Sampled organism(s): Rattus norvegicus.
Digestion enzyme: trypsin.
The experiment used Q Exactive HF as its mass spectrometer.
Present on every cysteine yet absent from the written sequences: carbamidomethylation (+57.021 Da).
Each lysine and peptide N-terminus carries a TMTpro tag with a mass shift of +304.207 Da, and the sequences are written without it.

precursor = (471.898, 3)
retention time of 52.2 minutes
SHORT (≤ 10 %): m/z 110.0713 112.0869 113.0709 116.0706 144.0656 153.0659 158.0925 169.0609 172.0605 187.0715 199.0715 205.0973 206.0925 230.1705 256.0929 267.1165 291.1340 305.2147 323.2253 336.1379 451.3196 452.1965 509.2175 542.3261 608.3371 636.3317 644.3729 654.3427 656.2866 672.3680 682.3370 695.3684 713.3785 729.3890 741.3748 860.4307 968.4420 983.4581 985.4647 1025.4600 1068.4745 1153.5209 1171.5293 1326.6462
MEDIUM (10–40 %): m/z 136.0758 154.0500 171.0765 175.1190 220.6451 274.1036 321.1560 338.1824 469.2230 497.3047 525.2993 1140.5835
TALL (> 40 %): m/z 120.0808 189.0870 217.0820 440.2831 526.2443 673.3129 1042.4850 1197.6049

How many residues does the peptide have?
Length: 9 residues.

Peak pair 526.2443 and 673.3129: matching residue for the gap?
The two peaks differ by 147.0686; this matches phenylalanine (F), residue mass 147.0684.

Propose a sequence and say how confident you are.
SEGYFGMYR
Reliability: confident, 99%
Other contenders: nothing close

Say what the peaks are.
526.2443 [y4], 673.3129 [y5], 120.0808 [imm F], 136.0758 [imm Y], 175.1190 [y1], 321.1560 [y2-NH3], 469.2230 [y3], 338.1824 [y2], 741.3748 [b4], 158.0925 [y1-NH3], 656.2866 [y5-NH3], 509.2175 [y4-NH3], 713.3785 [a4], 452.1965 [y3-NH3], 336.1379 [int(FGM)], 305.2147 [whole tag], 112.0869 [imm R-NH3]

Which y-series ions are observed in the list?
y1, y2, y3, y4 and y5.